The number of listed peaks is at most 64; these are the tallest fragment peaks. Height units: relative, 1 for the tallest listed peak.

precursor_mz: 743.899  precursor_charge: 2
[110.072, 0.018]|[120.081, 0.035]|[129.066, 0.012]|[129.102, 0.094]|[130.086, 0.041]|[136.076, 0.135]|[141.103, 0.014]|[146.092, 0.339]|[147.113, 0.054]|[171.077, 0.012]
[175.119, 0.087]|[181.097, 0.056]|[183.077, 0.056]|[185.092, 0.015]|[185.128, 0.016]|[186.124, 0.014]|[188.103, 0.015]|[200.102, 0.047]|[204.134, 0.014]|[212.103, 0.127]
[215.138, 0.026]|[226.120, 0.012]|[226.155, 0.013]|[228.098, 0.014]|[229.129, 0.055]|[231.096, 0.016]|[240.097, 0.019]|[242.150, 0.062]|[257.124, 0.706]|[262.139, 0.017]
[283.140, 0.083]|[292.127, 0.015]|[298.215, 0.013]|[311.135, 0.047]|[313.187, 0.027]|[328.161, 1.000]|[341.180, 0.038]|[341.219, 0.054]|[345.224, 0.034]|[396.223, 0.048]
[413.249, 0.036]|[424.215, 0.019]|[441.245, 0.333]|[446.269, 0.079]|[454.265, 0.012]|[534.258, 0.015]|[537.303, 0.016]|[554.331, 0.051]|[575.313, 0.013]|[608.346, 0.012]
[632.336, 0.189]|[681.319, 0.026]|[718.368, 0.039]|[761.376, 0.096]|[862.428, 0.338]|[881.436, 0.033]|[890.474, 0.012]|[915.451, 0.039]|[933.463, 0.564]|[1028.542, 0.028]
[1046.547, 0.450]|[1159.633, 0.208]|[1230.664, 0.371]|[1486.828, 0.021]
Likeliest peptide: [Carbamidomethyl]-AQALLATEGETGIR
Confidence in the match: more likely than not
Competing matches: none
Observed mass: 1485.783 Da
Annotation: 175.119 (y(1) +R) | 345.224 (y(3) +GI) | 446.269 (y(4) +T) | 575.313 (y(5) +E) | 632.336 (y(6) +G) | 761.376 (y(7) +E) | 862.428 (y(8) +T) | 933.463 (y(9) +A) | 1046.547 (y(10) +L) | 1159.633 (y(11) +L) | 1230.664 (y(12) +A) | 129.066 (b(1) +[Carbamidomethyl]-A) | 257.124 (b(2) +Q) | 328.161 (b(3) +A) | 441.245 (b(4) +L) | 554.331 (b(5) +L) | 915.451 (y(9)-H2O) | 1028.542 (y(10)-H2O) | 240.097 (b(2)-NH3) | 311.135 (b(3)-NH3) | 424.215 (b(4)-NH3) | 537.303 (b(5)-NH3) | 229.129 (a(2)) | 413.249 (a(4)) | 185.128 (internal-AL) | 200.102 (internal-QA) | 231.096 (internal-TE) | 298.215 (internal-ALL) | 313.187 (internal-QAL)

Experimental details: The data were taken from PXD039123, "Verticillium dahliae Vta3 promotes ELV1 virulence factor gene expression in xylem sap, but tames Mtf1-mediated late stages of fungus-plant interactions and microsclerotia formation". Taxon: Verticillium dahliae JR2. Sample conditions: strain: JR2; material: mycelium; medium: potato dextrose medium; time: 5 days growth; extract: GFP-Trap pull-down eluate. Protease for the digest: trypsin. The mass spectrometer was Q Exactive HF. These are deconvoluted peaks, so an ion of higher charge, the precursor included, can appear at its 1+ m/z.